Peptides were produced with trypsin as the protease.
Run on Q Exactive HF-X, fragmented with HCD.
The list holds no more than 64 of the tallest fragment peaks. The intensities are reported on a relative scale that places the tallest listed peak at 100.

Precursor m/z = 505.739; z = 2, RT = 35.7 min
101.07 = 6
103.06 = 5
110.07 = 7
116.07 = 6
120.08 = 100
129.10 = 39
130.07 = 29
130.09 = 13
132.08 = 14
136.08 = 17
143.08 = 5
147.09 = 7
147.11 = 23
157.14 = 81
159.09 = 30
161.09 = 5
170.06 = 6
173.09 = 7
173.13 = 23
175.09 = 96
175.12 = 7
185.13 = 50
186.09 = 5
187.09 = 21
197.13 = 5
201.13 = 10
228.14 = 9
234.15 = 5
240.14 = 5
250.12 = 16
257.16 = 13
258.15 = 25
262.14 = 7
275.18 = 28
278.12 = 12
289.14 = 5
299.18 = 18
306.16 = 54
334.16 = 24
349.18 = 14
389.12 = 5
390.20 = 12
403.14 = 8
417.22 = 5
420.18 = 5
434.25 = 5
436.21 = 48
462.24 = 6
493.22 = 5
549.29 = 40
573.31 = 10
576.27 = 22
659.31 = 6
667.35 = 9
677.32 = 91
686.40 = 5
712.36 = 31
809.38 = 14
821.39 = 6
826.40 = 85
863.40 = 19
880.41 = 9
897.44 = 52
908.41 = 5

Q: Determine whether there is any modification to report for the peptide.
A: No modification to report.

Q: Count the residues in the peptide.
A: Residue count: 8.

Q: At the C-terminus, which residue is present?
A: K (lysine).

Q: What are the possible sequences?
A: FWTADDQK
Estimated confidence: 99%

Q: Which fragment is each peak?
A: {"147.11": "y1+", "275.18": "y2+", "390.20": "y3+", "576.27": "y5+", "677.32": "y6+", "863.40": "y7+", "334.16": "b2+", "129.10": "y1-H2O+", "130.09": "y1-NH3+", "257.16": "y2-H2O+", "258.15": "y2-NH3+", "659.31": "y6-H2O+", "306.16": "a2+", "101.07": "Q immonium", "120.08": "F immonium", "159.09": "W immonium"}
Probable co-eluting peptide: LANYLSSDK (2+), giving b2+ 185.13, y2+ 262.14, b3+ 299.18, y4+ 436.21, b4+ 462.24, y5+ 549.29, y6+ 712.36, y7+ 826.40, y8+ 897.44